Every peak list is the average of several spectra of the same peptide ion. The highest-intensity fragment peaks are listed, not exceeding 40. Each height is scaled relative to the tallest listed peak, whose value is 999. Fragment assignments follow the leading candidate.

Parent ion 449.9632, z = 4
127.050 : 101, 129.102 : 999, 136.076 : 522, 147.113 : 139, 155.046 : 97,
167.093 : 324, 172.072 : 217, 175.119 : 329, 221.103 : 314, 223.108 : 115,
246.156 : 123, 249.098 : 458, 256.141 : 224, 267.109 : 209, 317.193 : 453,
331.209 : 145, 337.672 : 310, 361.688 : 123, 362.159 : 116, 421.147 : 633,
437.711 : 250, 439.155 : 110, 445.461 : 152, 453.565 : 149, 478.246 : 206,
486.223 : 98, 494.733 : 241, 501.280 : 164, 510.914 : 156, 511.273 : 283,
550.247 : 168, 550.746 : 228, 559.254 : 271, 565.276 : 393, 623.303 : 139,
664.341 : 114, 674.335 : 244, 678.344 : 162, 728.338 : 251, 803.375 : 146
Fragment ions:
mz,ion
175.119,y1
246.156,y2
317.193,y3
511.273,y4
256.141,y4(2+)
674.335,y5
337.672,y5(2+)
803.375,y6
437.711,y7(2+)
494.733,y8(2+)
559.254,y9(2+)
623.303,y10(2+)
453.565,y11(3+)
510.914,y13(3+)
267.109,b2
439.155,b4
486.223,y8-17(2+)
550.247,y9-18(2+)
550.746,y9-17(2+)
249.098,b2-18
421.147,b4-18
445.461,precursor-18(4+)
136.076,Imm-Y
Match: EHGDLKENAEYH(cam)AAR
Confidence in the match: 0.99
Runners-up: none found
Calculated monoisotopic mass: 1795.8238 Da; Backbone bonds with an ion: 12 of 14; Source protein: Transcription elongation factor GreA (greA, P0A6W5); Location: 38-52; Species: Escherichia coli; Stretches of unproven order: E1-H2, G3-D4

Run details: The sample comes from Escherichia coli. Precursor fragmentation: HCD.